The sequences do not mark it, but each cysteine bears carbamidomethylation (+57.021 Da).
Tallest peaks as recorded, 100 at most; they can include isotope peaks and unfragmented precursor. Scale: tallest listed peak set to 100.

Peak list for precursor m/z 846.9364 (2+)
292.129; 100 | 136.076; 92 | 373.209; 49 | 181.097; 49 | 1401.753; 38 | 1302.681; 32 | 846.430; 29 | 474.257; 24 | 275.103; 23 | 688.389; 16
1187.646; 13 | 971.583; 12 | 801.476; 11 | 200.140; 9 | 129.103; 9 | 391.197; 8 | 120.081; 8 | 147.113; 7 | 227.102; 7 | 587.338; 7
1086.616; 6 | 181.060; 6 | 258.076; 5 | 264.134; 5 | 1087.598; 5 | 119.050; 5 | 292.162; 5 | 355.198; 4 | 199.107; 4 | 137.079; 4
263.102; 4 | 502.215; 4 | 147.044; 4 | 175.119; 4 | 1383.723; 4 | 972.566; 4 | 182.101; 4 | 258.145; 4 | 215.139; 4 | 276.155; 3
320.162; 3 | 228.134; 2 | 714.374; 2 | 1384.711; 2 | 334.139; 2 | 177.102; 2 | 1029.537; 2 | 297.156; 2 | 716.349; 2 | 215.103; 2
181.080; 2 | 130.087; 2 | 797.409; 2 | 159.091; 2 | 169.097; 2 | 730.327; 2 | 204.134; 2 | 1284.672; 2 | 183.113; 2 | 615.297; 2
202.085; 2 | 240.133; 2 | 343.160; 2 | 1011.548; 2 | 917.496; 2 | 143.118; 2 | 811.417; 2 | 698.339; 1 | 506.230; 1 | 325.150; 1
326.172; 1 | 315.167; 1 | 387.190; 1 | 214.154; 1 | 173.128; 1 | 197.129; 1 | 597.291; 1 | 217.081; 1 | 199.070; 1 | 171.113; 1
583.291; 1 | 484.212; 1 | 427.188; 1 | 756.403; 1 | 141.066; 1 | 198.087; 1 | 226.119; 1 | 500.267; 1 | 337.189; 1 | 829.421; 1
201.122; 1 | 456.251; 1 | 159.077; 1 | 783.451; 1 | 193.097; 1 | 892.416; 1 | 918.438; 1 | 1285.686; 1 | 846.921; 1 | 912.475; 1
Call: YQVDTDGLLTLTPEK
Reliability: 99%
Runners-up: none close
PTMs: none
Chemical formula: C75H121N17O27
Calculated monoisotopic mass: 1691.8618 Da
Intensity explained: 79%
Backbone bonds with an ion: 12 of 14
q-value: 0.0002
From protein: Urg3 (BJF96_g6093, A0A2J8C0K6)
Protein positions: 234-248
Protein's organism: Verticillium dahliae
Residues whose order the peaks leave open: Y1-Q2, G7-L8
Interpreted peaks:
147.113,y1
276.155,y2
373.209,y3
474.257,y4
587.338,y5
688.389,y6
801.476,y7
971.583,y9
1086.616,y10
1187.646,y11
1302.681,y12
1401.753,y13
292.129,b2
391.197,b3
506.230,b4
892.416,b8
129.103,y1-H2O
130.087,y1-NH3
258.145,y2-H2O
355.198,y3-H2O
456.251,y4-H2O
783.451,y7-H2O
1284.672,y12-H2O
1383.723,y13-H2O
756.403,y14-H2O++
275.103,b2-NH3
264.134,a2
143.118,GL-CO internal
171.113,GL internal
181.097,TP-H2O internal
197.129,LT-H2O internal
199.070,DT-H2O internal
199.107,TP internal
200.140,QV-CO internal
215.103,VD internal
215.139,LT internal
217.081,DT internal
227.102,PE internal
228.134,QV internal
343.160,QVD internal
387.190,TDGL internal
136.076,imm. Y
137.079,imm. Y M+1
182.101,TP-H2O internal M+1
1285.686,y12-H2O M+1

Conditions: Species of origin: Verticillium dahliae JR2. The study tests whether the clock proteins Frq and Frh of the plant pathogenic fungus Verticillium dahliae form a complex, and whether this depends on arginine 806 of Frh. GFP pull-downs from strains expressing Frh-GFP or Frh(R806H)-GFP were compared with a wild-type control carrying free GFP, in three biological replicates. Conditions of this sample: strain: JR2; material: mycelium; medium: simulated xylem medium; time: 2 days; extract: GFP pull-down eluate. Enzyme: trypsin. Acquisition was done on Q Exactive HF. Fragment m/z values are singly charged equivalents where a charge could be assigned, and as recorded otherwise.